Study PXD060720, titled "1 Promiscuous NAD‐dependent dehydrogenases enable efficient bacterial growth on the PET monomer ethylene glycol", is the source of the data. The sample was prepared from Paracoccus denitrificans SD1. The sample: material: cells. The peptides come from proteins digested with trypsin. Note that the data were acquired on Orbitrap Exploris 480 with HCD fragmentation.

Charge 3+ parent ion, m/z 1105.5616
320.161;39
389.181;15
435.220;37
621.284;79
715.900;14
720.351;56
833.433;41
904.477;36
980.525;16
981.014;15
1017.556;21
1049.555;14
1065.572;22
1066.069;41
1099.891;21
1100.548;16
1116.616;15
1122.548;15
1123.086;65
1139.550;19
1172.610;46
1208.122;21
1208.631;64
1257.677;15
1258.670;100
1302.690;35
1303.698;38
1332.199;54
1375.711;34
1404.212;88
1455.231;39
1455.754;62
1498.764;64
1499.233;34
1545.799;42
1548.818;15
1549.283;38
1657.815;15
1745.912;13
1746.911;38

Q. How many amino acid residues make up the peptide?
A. 34 residues in total.

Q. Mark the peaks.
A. 435.220 is y5; 621.284 is y7 +GE; 720.351 is y8 +V; 833.433 is y9 +I; 904.477 is y10 +A; 1017.556 is y11 +L; 1116.616 is y12 +V; 1302.690 is y14 +GE; 715.900 is y15(2+) +K; 1545.799 is y16 +D; 1745.912 is y18 +TV; 980.525 is y20(2+) +DV; 1065.572 is y22(2+) +GI; 1123.086 is y23(2+) +D; 1172.610 is y24(2+) +V; 1208.122 is y25(2+) +A; 1258.670 is y26(2+) +T; 1332.199 is y27(2+) +F; 1375.711 is y28(2+) +S; 1404.212 is y29(2+) +G; 320.161 is b3 +FAT; 389.181 is b4-H2O; 1099.891 is prec-NH3(3+); 1066.069 is y22(2+) M+1; 1303.698 is y14 M+1

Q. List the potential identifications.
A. FATSTGSFTAVDGIDVTVDKGEVLAIVGESGSGK
Match confidence: firm, 99%

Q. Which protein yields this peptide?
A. ABC transporter related protein (Pden_1668, A1B2M1), residues 13 to 46.

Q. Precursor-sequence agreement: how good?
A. The theoretical value, m/z 1105.5595, yields a relative error of +1.9 ppm.